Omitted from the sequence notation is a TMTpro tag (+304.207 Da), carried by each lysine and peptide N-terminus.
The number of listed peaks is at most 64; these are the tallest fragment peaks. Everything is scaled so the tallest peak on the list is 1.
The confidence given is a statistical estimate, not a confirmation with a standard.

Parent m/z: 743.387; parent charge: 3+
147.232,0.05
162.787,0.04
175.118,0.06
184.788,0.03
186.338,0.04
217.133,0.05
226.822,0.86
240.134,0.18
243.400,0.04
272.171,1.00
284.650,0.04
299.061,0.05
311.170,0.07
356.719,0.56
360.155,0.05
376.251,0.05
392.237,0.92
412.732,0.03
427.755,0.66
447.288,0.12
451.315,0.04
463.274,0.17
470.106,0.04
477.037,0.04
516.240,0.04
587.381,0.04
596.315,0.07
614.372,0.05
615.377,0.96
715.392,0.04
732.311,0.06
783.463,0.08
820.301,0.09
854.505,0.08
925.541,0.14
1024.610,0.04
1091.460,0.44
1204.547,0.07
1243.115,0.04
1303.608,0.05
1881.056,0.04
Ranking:
- AAPAPAAAVIPFDTDEDPR	very high
Molecular formula: C93[13C]7H155N23[15N]2O32; Monoisotopic mass: 2227.1446 Da; Bonds covered: 12 of 18; Protein match: Chemotaxis protein (Bd0663, Q6MQ24); Residues: 522-540; Measured neutral mass: 2227.139 Da; Residues whose order the peaks leave open: P3-A4, P5-A6, P11-D13, T14-D15, E16-D17
Annotated peaks: [(175.12, "y(1)"), (240.13, "APA internal"), (272.17, "y(2)"), (311.17, "APAA internal"), (360.16, "PFD internal"), (376.25, "b(1)"), (447.29, "b(2)"), (516.24, "y(4)"), (587.38, "a(4)"), (615.38, "b(4)"), (732.31, "y(6)"), (783.46, "b(6)"), (854.51, "b(7)"), (925.54, "b(8)"), (1024.61, "b(9)"), (1091.46, "y(9)"), (1204.55, "y(10)"), (1303.61, "y(11)")]

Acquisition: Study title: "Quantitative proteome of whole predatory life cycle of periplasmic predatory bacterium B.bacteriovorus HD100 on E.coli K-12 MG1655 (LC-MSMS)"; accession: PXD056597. The sample was sourced from Bdellovibrio bacteriovorus HD100. Sample details: strain: HD100 and K-12 MG1655; material: cell pellet; genotype: wild type; medium: Ca/HEPES buffer. For digestion, trypsin was used. Data were collected on Orbitrap Fusion Lumos.